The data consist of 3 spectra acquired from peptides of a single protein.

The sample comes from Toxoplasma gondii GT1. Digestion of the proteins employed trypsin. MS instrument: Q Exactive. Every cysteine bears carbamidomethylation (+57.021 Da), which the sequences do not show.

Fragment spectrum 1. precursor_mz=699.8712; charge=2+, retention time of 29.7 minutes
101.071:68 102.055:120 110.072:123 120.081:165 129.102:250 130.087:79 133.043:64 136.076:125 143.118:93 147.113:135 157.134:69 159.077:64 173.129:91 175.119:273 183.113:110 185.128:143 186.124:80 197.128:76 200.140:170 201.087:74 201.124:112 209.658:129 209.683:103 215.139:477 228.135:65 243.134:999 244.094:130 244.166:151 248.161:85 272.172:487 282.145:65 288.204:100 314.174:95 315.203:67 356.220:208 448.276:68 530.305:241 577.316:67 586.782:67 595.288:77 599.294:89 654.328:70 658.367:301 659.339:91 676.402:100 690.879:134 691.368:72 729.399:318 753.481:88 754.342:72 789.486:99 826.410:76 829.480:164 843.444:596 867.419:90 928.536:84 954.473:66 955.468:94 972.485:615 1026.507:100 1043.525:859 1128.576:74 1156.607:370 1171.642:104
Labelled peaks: [(101.071, "Imm-Q"), (102.055, "Imm-E"), (157.134, "internal IA-CO"), (175.119, "y1"), (185.128, "internal IA"), (201.087, "internal AE"), (215.139, "a2"), (243.134, "b2"), (244.094, "internal EN"), (288.204, "y2"), (314.174, "internal EIA"), (356.220, "b3"), (530.305, "y4"), (658.367, "y5"), (729.399, "y6"), (826.410, "y7-NH3"), (843.444, "y7"), (954.473, "y8-H2O"), (955.468, "y8-NH3"), (972.485, "y8"), (1043.525, "y9"), (1156.607, "y10")]
Top hit: LEIAENAQNQLR (99%)

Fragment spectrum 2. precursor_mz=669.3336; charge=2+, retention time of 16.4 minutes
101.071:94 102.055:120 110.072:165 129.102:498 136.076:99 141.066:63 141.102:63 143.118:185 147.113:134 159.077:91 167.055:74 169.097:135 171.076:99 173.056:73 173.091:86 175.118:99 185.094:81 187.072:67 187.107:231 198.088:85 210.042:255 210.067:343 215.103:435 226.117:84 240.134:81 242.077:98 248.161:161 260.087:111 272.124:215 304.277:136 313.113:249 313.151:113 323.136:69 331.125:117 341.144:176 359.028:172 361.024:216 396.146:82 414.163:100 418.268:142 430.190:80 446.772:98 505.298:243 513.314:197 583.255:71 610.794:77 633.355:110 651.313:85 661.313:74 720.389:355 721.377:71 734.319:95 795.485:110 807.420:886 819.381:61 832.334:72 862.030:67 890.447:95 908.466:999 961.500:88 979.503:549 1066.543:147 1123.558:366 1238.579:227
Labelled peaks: [(101.071, "Imm-Q"), (129.102, "y1-H2O"), (141.066, "internal SA-H2O"), (147.113, "y1"), (159.077, "internal SA"), (173.056, "internal DG"), (173.091, "internal AT"), (187.107, "a2"), (215.103, "b2"), (242.077, "internal DGS-H2O"), (248.161, "y2"), (260.087, "internal DGS"), (272.124, "b3"), (331.125, "internal DGSA"), (341.144, "b4-H2O"), (418.268, "y4"), (430.190, "b5"), (505.298, "y5"), (610.794, "y13-H2O++"), (633.355, "y6"), (720.389, "y7"), (807.420, "y8"), (890.447, "y9-H2O"), (908.466, "y9"), (961.500, "y10-H2O"), (979.503, "y10"), (1066.543, "y11"), (1123.558, "y12"), (1238.579, "y13")]
Top hit: VDGSATSSQSGLTK (99%)

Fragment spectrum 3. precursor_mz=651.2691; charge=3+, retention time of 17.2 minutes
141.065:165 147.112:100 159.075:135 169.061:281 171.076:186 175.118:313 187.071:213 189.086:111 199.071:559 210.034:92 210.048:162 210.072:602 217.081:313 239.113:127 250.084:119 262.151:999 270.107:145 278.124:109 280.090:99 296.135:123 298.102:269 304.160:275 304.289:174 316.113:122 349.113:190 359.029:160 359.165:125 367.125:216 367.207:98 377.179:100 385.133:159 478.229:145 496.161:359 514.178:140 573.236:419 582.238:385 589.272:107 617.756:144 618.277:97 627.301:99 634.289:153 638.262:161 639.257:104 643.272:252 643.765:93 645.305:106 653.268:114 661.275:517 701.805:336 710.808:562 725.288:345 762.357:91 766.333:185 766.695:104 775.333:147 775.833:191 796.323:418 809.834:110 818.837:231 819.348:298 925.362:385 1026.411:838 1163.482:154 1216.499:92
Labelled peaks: [(159.075, "a2"), (169.061, "b2-H2O"), (175.118, "y1"), (187.071, "b2"), (189.086, "internal ES-CO"), (199.071, "internal ES-H2O"), (217.081, "internal ES"), (239.113, "internal HT"), (262.151, "y2"), (278.124, "internal SAH-H2O"), (296.135, "internal SAH"), (298.102, "b3-H2O"), (316.113, "b3"), (359.165, "y3-H2O"), (377.179, "y3"), (385.133, "b4-H2O"), (478.229, "y4"), (514.178, "b5-H2O"), (573.236, "y10-H2O++"), (582.238, "y10++"), (617.756, "y11++"), (638.262, "y5"), (661.275, "y12++"), (701.805, "y13-H2O++"), (710.808, "y13++"), (725.288, "y6"), (766.333, "y14-H2O++"), (775.333, "y14++"), (775.833, "y14++ isotope"), (796.323, "y7"), (809.834, "y15-H2O++"), (818.837, "y15++"), (925.362, "y8"), (1026.411, "y9"), (1163.482, "y10"), (1216.499, "y11-H2O")]
Top hit: EGESEVSAHTEASCTDSR (99%)

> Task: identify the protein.
Uncharacterized protein (TGGT1_254570, S7VVM5).